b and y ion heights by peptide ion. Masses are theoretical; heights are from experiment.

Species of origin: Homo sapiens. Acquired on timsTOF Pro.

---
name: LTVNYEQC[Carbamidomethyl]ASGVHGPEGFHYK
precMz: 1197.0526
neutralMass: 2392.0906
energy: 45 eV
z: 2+
x: [447.235,591.314,651.325,877.420,934.442,1322.604,1385.660]
h: [47,100,40,55,93,38,18]
label: ["y3","b5","y5","y7","y8","b12","y13"]

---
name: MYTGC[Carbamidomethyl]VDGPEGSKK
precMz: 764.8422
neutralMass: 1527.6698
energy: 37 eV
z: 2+
x: [275.208,295.111,362.240,419.261,548.304,645.357,702.378,712.279,817.405,916.473,1076.504,1234.573,1382.572,1397.637]
h: [100,49,24,51,42,28,30,18,46,42,10,28,10,9]
label: ["y2","b2","y3","y4","y5","y6","y7","b6","y8","y9","y10","y12","b13","y13"]

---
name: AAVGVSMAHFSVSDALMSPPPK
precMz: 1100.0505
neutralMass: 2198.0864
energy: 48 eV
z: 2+
x: [299.171,341.218,438.271,525.303,616.312,824.408,971.477,1042.524,1228.624]
h: [69,44,100,12,13,65,13,56,55]
label: ["b4","y3","y4","y5","b7","b9","b10","y10","y12"]

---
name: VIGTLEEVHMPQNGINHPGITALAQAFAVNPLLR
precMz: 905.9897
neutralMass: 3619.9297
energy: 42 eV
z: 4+
x: [213.160,270.181,288.203,371.229,401.287,489.766,498.340,500.801,612.383,613.356,667.842,711.451,742.398,753.375,782.488,799.475,841.467,876.512,929.557,978.525,1000.594,1069.047,1109.566,1128.652,1155.089,1199.690,1206.619,1211.631,1247.150,1311.179,1312.774,1322.213,1346.697,1505.742]
h: [32,30,69,30,46,36,65,7,77,23,30,100,23,19,86,42,38,70,97,31,42,26,20,38,36,17,7,14,27,17,42,33,30,29]
label: ["b2","b3","y2","b4","y3","b9^2","y4","y9^2","y5","b6","b12^2","y6","b7","b14^2","y7","y15^2","b8","y17^2","y8","b9","y9","b20^2","b10","y10","b22^2","y11","b11","b23^2","b24^2","b25^2","y12","y25^2","b26^2","b14"]

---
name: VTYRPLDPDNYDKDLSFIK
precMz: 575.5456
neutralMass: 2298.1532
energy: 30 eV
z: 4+
x: [201.123,260.197,407.265,423.229,425.755,483.269,494.297,520.288,564.800,607.381,621.822,679.335,722.408,725.336,727.862,845.452,846.897,850.503,890.444,903.439,965.530,1020.489,1057.531]
h: [64,25,25,53,38,13,38,65,25,26,38,100,34,23,58,29,59,23,68,33,47,52,11]
label: ["b2","y2","y3","b7^2","y7^2","y8^2","y4","b4","y9^2","y5","y10^2","y11^2","y6","b12^2","y12^2","b7","b14^2","y7","y15^2","b15^2","y8","b17^2","b9"]

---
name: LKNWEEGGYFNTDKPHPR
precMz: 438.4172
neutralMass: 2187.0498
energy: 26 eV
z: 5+
x: [242.186,253.645,272.172,317.693,356.229,375.206,409.231,425.730,429.211,482.752,506.283,539.254,542.309,556.286,634.378,666.328,671.351,694.839,720.333,749.405,1111.564]
h: [40,25,49,26,23,21,34,50,21,44,100,6,28,29,53,7,22,12,19,6,14]
label: ["b2","y4^2","y2","y5^2","b3","y6^2","y3","y7^2","b7^2","y8^2","y4","b9^2","b4","y9^2","y5","y11^2","b5","y12^2","b12^2","y6","y9"]